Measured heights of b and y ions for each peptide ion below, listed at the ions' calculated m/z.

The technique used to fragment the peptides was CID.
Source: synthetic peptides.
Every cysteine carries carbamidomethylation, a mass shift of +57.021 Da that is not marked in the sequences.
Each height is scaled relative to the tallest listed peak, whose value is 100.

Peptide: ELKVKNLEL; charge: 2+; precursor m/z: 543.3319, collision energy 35
[235.652, 1] "b4(2+)"
[243.134, 36] "b2"
[261.145, 8] "y2"
[356.721, 16] "b6(2+)"
[358.221, 13] "y6(2+)"
[371.229, 7] "b3"
[374.229, 5] "y3"
[413.263, 18] "b7(2+)"
[422.269, 41] "y7(2+)"
[470.297, 20] "b4"
[477.785, 84] "b8(2+)"
[478.811, 100] "y8(2+)"
[488.271, 6] "y4"
[598.392, 7] "b5"
[616.366, 36] "y5"
[712.435, 16] "b6"
[715.435, 35] "y6"
[825.519, 13] "b7"
[843.530, 21] "y7"
[954.562, 8] "b8"
[956.614, 3] "y8"

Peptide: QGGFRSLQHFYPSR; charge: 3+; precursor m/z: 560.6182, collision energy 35
[175.119, 4] "y1"
[180.106, 1] "y3(2+)"
[186.087, 2] "b2"
[243.109, 2] "b3"
[262.151, 3] "y2"
[273.643, 1] "b5(2+)"
[317.159, 1] "b6(2+)"
[335.171, 2] "y5(2+)"
[359.204, 41] "y3"
[373.701, 4] "b7(2+)"
[390.177, 1] "b4"
[403.701, 68] "y6(2+)"
[437.730, 8] "b8(2+)"
[467.730, 4] "y7(2+)"
[506.260, 61] "b9(2+)"
[522.267, 100] "y4"
[524.272, 9] "y8(2+)"
[546.278, 8] "b5"
[567.788, 3] "y9(2+)"
[579.794, 25] "b10(2+)"
[633.310, 4] "b6"
[645.839, 5] "y10(2+)"
[661.325, 33] "b11(2+)"
[669.336, 95] "y5"
[709.852, 1] "b12(2+)"
[719.373, 7] "y11(2+)"
[746.394, 10] "b7"
[747.884, 19] "y12(2+)"
[753.368, 6] "b13(2+)"
[776.394, 34] "y13(2+)"
[806.394, 27] "y6"
[874.453, 27] "b8"
[934.453, 3] "y7"
[1011.512, 2] "b9"
[1134.569, 1] "y9"
[1158.580, 1] "b10"

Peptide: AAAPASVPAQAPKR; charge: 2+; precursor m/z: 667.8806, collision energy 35
[214.119, 1] "b3"
[303.214, 1] "y2"
[311.171, 6] "b4"
[382.208, 10] "b5"
[384.230, 2] "y7(2+)"
[400.267, 5] "y3"
[433.764, 1] "y8(2+)"
[469.241, 2] "b6"
[471.304, 4] "y4"
[477.280, 2] "y9(2+)"
[512.799, 1] "y10(2+)"
[561.325, 87] "y11(2+)"
[568.309, 7] "b7"
[580.825, 1] "b13(2+)"
[596.844, 23] "y12(2+)"
[599.362, 1] "y5"
[632.362, 1] "y13(2+)"
[670.399, 1] "y6"
[736.399, 1] "b9"
[767.452, 100] "y7"
[864.457, 1] "b10"
[866.521, 9] "y8"
[935.495, 2] "b11"
[953.553, 10] "y9"
[1024.590, 3] "y10"
[1032.547, 1] "b12"
[1121.643, 7] "y11"
[1160.642, 1] "b13"
[1192.680, 1] "y12"

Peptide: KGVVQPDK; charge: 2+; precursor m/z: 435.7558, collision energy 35
[147.113, 26] "y1"
[186.124, 2] "b2"
[244.129, 9] "y4(2+)"
[262.140, 8] "y2"
[285.192, 7] "b3"
[305.190, 5] "b6(2+)"
[343.198, 6] "y6(2+)"
[359.193, 40] "y3"
[384.261, 16] "b4"
[487.251, 16] "y4"
[512.319, 14] "b5"
[586.320, 16] "y5"
[609.372, 38] "b6"
[685.388, 11] "y6"
[724.399, 36] "b7"
[742.409, 100] "y7"

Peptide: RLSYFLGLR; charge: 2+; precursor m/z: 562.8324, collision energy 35
[175.119, 33] "y1"
[270.192, 4] "b2"
[288.203, 4] "y2"
[303.192, 1] "y5(2+)"
[345.224, 8] "y3"
[357.224, 3] "b3"
[390.724, 2] "b6(2+)"
[419.235, 7] "b7(2+)"
[428.240, 1] "y7(2+)"
[458.309, 12] "y4"
[475.777, 3] "b8(2+)"
[484.782, 1] "y8(2+)"
[520.288, 11] "b4"
[605.377, 13] "y5"
[667.356, 38] "b5"
[768.440, 15] "y6"
[780.440, 69] "b6"
[837.462, 87] "b7"
[855.472, 72] "y7"
[950.546, 100] "b8"
[968.556, 84] "y8"

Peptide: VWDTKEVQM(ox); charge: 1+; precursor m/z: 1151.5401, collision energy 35
[393.180, 2] "y3"
[401.182, 3] "b3"
[502.230, 12] "b4"
[522.223, 2] "y4"
[630.325, 12] "b5"
[650.318, 7] "y5"
[751.365, 36] "y6"
[759.367, 52] "b6"
[858.436, 100] "b7"
[866.392, 14] "y7"
[986.494, 68] "b8"
[1052.472, 3] "y8"

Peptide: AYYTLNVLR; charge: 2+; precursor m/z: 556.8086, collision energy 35
[175.119, 6] "y1"
[235.108, 25] "b2"
[288.203, 16] "y2"
[307.703, 1] "y5(2+)"
[358.227, 1] "y6(2+)"
[387.271, 10] "y3"
[398.171, 17] "b3"
[439.758, 40] "y7(2+)"
[499.219, 14] "b4"
[501.314, 49] "y4"
[521.290, 4] "y8(2+)"
[612.303, 18] "b5"
[614.398, 30] "y5"
[715.446, 60] "y6"
[726.346, 4] "b6"
[825.414, 10] "b7"
[878.509, 100] "y7"
[938.498, 11] "b8"
[1041.573, 1] "y8"

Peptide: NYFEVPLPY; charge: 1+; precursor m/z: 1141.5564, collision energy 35
[392.218, 1] "y3"
[425.182, 8] "b3"
[489.271, 100] "y4"
[554.225, 19] "b4"
[588.339, 10] "y5"
[653.293, 63] "b5"
[717.382, 3] "y6"
[750.346, 9] "b6"
[863.430, 88] "b7"
[864.450, 6] "y7"
[960.483, 8] "b8"
[1027.514, 2] "y8"

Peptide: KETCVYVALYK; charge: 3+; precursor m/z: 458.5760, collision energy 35
[129.576, 1] "b2(2+)"
[147.113, 3] "y1"
[180.100, 1] "b3(2+)"
[212.134, 1] "y3(2+)"
[247.652, 4] "y4(2+)"
[258.145, 2] "b2"
[260.115, 4] "b4(2+)"
[297.186, 18] "y5(2+)"
[309.649, 39] "b5(2+)"
[310.176, 39] "y2"
[359.193, 6] "b3"
[378.718, 51] "y6(2+)"
[391.181, 100] "b6(2+)"
[423.260, 23] "y3"
[428.252, 15] "y7(2+)"
[440.715, 84] "b7(2+)"
[476.234, 18] "b8(2+)"
[494.297, 68] "y4"
[508.268, 2] "y8(2+)"
[519.223, 47] "b4"
[532.776, 6] "b9(2+)"
[558.792, 3] "y9(2+)"
[593.366, 84] "y5"
[614.308, 14] "b10(2+)"
[618.292, 67] "b5"
[623.313, 2] "y10(2+)"
[756.429, 77] "y6"
[781.355, 23] "b6"
[855.497, 1] "y7"
[880.423, 4] "b7"
[951.460, 2] "b8"
[1064.544, 1] "b9"

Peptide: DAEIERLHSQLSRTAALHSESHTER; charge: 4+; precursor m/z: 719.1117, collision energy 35
[282.463, 1] "y7(3+)"
[304.162, 3] "y2"
[315.154, 2] "y5(2+)"
[316.114, 4] "b3"
[322.166, 1] "b8(3+)"
[328.149, 1] "y8(3+)"
[351.177, 1] "b9(3+)"
[379.675, 2] "y6(2+)"
[393.863, 1] "b10(3+)"
[405.209, 4] "y3"
[413.202, 1] "y11(3+)"
[414.217, 2] "b7(2+)"
[423.191, 8] "y7(2+)"
[429.198, 1] "b4"
[431.558, 1] "b11(3+)"
[446.885, 1] "y12(3+)"
[460.569, 1] "b12(3+)"
[482.746, 11] "b8(2+)"
[491.720, 9] "y8(2+)"
[498.918, 1] "y13(3+)"
[512.602, 2] "b13(3+)"
[526.262, 3] "b9(2+)"
[542.268, 10] "y4"
[546.285, 1] "b14(3+)"
[548.263, 2] "y9(2+)"
[558.241, 3] "b5"
[565.624, 2] "y15(3+)"
[590.291, 4] "b10(2+)"
[593.643, 7] "b16(3+)"
[608.310, 2] "y16(3+)"
[619.300, 6] "y11(2+)"
[629.300, 28] "y5"
[631.338, 18] "b17(3+)"
[637.321, 9] "y17(3+)"
[646.833, 6] "b11(2+)"
[669.823, 5] "y12(2+)"
[677.024, 21] "b18(3+)"
[683.007, 12] "y18(3+)"
[690.349, 68] "b12(2+)"
[706.035, 34] "b19(3+)"
[747.874, 2] "y13(2+)"
[749.049, 13] "b20(3+)"
[758.343, 25] "y6"
[768.400, 4] "b13(2+)"
[772.735, 12] "y20(3+)"
[791.390, 4] "y14(2+)"
[823.746, 7] "b22(3+)"
[827.426, 8] "b7"
[845.375, 47] "y7"
[847.932, 15] "y15(2+)"
[853.444, 19] "y22(3+)"
[854.442, 5] "b15(2+)"
[857.428, 3] "b23(3+)"
[889.961, 28] "b16(2+)"
[896.458, 11] "y23(3+)"
[900.443, 21] "b24(3+)"
[911.961, 5] "y16(2+)"
[920.138, 3] "y24(3+)"
[946.503, 100] "b17(2+)"
[955.477, 8] "y17(2+)"
[964.485, 7] "b8"
[982.434, 7] "y8"
[1015.032, 19] "b18(2+)"
[1024.007, 1] "y18(2+)"
[1051.517, 1] "b9"
[1058.548, 2] "b19(2+)"
[1080.549, 1] "y19(2+)"
[1095.518, 1] "y9"
[1123.070, 1] "b20(2+)"
[1158.599, 1] "y20(2+)"
[1166.555, 2] "y10"
[1166.586, 2] "b21(2+)"
[1179.575, 1] "b10"
[1235.115, 1] "b22(2+)"
[1237.592, 1] "y11"
[1279.663, 1] "y22(2+)"
[1292.659, 1] "b11"
[1535.792, 1] "b13"